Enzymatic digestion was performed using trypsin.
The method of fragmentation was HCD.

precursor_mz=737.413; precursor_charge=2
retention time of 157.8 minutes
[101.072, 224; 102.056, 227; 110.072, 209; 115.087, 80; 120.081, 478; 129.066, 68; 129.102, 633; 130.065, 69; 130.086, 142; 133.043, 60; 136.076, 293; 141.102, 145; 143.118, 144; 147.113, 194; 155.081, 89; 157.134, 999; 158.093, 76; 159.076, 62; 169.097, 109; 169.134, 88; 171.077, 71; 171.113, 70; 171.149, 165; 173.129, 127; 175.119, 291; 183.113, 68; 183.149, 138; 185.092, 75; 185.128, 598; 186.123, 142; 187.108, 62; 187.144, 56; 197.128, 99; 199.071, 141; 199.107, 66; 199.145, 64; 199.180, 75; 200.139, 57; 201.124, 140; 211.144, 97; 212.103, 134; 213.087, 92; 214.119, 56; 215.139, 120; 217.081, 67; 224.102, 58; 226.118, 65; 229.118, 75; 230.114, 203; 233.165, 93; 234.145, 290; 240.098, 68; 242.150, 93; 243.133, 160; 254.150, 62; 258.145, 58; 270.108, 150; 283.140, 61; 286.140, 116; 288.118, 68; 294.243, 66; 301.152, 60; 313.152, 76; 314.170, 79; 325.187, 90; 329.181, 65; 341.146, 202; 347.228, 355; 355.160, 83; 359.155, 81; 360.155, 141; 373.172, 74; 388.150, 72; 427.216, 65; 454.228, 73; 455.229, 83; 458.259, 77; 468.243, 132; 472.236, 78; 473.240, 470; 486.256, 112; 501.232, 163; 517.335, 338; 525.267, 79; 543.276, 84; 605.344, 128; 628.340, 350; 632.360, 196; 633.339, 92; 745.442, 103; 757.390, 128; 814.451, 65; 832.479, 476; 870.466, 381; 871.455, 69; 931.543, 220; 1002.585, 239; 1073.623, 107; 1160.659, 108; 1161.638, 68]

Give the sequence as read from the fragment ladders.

The 2+ precursor at m/z 737.413 corresponds to a neutral mass of 1472.811 Da.

The y ions, taken from the C-terminus, build up from water plus a proton (19.018):
y1 147.113: +128.095 = K
y2 234.145: +87.032 = S
y3 347.228: +113.083 = L/I
y5 517.335: +170.107 = possibly A + V, or G + L/I (order not shown)
y6 632.360: +115.025 = D
y7 745.442: +113.082 = L/I
y8 832.479: +87.037 = S
y9 931.543: +99.064 = V
y10 1002.585: +71.042 = A
y11 1073.623: +71.038 = A
y12 1160.659: +87.036 = S
Last y -> MH+ (whole peptide): 313.16 = residues not identified by this step

b ions in order from the N-terminus, measured from a proton (1.007):
b2 185.128: +184.121 = possibly A + L/I (order not shown)
b3 314.170: +129.042 = E
b5 472.236: +158.066 = possibly A + S, or G + T (order not shown)
b6 543.276: +71.040 = A

Sequence with mass gaps: [184.121]ESAAVSLD[170.107]LSK. L stands for leucine or isoleucine, which have the same mass.

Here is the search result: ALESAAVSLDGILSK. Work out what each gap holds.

The gap of 184.121 is AL, calculated 184.121.
The gap of 170.107 is GI, calculated 170.106.
The peptide's calculated mass is 1472.809 Da.

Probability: 99%
Explained peaks:
Imm-E	102.056
y1-H2O	129.102
y1-NH3	130.086
y1	147.113
a2	157.134
b2	185.128
int(SAA-H2O)	212.103
int(SAA)	230.114
y2	234.145
int(AAV)	242.150
int(AVS)	258.145
int(ESA-H2O)	270.108
int(LDG)	286.140
int(ESA)	288.118
b3	314.170
int(SAAV)	329.181
y3	347.228
int(ESAA)	359.155
int(SLDG)	373.172
b5-H2O	454.228
b5	472.236
y5	517.335
b6-H2O	525.267
b6	543.276
y6	632.360
y7	745.442
y8	832.479
y9	931.543
y10	1002.585
y11	1073.623
y12	1160.659